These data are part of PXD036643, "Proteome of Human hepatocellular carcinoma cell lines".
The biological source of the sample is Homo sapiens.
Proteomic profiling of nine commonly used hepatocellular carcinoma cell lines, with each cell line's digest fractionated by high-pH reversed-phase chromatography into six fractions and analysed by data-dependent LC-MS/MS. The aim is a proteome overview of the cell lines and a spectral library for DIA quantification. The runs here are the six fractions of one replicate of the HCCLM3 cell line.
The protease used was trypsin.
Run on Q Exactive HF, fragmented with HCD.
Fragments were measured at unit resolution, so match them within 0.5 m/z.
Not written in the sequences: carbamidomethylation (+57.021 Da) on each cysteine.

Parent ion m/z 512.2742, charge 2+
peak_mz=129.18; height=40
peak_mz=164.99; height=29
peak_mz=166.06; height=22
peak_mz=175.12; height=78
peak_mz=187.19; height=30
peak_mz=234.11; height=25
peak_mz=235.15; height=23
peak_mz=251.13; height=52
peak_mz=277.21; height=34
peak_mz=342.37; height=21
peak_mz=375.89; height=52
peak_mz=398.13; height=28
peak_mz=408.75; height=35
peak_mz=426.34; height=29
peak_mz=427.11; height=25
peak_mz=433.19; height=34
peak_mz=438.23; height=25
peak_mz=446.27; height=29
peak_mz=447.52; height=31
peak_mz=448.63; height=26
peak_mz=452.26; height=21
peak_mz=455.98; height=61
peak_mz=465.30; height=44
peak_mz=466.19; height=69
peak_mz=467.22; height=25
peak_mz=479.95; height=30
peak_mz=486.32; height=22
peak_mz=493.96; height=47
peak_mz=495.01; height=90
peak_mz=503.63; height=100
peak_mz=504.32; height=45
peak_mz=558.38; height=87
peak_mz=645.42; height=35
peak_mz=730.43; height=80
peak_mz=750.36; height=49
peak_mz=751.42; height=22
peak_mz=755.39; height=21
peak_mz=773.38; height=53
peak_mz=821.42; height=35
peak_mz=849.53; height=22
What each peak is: 175.12 y1+ +R, 558.38 y5+, 730.43 y7+ +GD, 466.19 b4+, 750.36 b7+ +LGN, 849.53 b8+ +V, 438.23 a4+, 503.63 precursor-H2O++, 467.22 b4+ 13C, 751.42 b7+ 13C
Peptide: HRGDLGNVR
Est. probability: 0.95
Chemical formula: C41H70N18O13 | Monoisotopic mass: 1022.5370 Da | Backbone bonds with an ion: 4 of 8 | Protein: Copper chaperone for superoxide dismutase (CCS, O14618) | Protein positions: 164-172